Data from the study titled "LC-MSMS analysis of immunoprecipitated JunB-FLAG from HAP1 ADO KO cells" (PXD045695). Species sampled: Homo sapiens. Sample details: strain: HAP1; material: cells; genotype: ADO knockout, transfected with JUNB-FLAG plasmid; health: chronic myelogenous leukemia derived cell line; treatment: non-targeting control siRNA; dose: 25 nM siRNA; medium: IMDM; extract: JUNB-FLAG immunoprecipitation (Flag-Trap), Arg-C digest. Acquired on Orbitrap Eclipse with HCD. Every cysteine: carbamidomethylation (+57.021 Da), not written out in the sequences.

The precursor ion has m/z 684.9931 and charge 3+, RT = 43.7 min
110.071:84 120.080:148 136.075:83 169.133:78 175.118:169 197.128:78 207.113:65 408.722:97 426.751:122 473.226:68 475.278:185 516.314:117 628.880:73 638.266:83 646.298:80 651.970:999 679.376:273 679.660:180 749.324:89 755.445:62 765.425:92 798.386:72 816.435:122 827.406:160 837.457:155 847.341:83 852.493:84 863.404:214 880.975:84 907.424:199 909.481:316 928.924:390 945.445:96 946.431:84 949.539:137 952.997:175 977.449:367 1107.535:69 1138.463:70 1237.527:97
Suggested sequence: VPMMSREDQYHYLLDR
Conf.: probable
Lower-ranked matches: none close
Modifications: none
Formula: C89H137N25O27S2
Error: +0.9 ppm
Bond coverage: 7 of 15
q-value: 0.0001
Source protein: Plasma serine protease inhibitor (SERPINA5, P05154)
Location: 233-248
Residues the ladder does not order: M4-Y10, L13-D15
Fragment matches:
m/z 175.118: y1+ +R
m/z 516.314: y4+ +LLD
m/z 679.376: y5+ +Y
m/z 816.435: y6+ +H
m/z 408.722: y6++
m/z 863.404: y13++
m/z 928.924: y14++ +M
m/z 977.449: y15++ +P
m/z 651.970: y15+++
m/z 197.128: b2+ +VP
m/z 1237.527: b10+
m/z 169.133: a2+
m/z 110.071: H immonium
m/z 136.075: Y immonium